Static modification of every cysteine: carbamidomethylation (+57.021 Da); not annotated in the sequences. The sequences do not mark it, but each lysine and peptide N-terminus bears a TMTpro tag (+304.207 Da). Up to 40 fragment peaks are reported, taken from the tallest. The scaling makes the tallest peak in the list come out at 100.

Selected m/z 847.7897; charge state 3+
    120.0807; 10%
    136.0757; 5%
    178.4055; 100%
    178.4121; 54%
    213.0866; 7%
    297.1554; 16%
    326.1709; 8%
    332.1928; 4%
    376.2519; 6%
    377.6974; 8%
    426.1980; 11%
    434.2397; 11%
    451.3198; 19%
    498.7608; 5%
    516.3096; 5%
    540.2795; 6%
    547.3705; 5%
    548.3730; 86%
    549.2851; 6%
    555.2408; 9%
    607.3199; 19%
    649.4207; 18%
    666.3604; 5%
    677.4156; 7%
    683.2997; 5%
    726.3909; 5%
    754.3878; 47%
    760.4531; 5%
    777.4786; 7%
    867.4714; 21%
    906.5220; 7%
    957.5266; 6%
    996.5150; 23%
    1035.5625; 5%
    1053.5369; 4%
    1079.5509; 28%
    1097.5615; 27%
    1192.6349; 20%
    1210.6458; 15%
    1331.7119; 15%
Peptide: AACFLETLPAQEEQTPK
ID confidence: 0.99
Precursor error: +1.2 ppm; Matched intensity: 64%; Source protein: Chromatin assembly factor 1 subunit A (CHAF1A, Q13111); Location: 708-724; Measured neutral mass: 2540.347 Da
Fragment matches: 120.0807 imm F; 297.1554 int. PAQ; 376.2519 b1; 426.1980 int. PAQE; 451.3198 y1; 548.3730 y2; 555.2408 int. PAQEE; 607.3199 b3; 649.4207 y3; 666.3604 y9(2+); 683.2997 int. PAQEEQ; 726.3909 a4; 754.3878 b4; 760.4531 y4-NH3; 777.4786 y4; 867.4714 b5; 906.5220 y5; 996.5150 b6; 1035.5625 y6; 1079.5509 b7-H2O; 1097.5615 b7; 1192.6349 b8-H2O; 1210.6458 b8; 1331.7119 y9

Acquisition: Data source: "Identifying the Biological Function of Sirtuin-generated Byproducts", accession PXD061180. In terms of species, the sample is from Homo sapiens. The sample: strain: HCT116; material: cell lysate; extract: soluble fraction after 48-58 °C heat gradient; multiplexed treatments: water control, O-acetyl-ADP-ribose, ADP-ribose, nicotinamide, NAD, AMP (1 mM each). Proteins were digested with trypsin. Mass spectrometer: Orbitrap Fusion Lumos. Fragmentation method: HCD.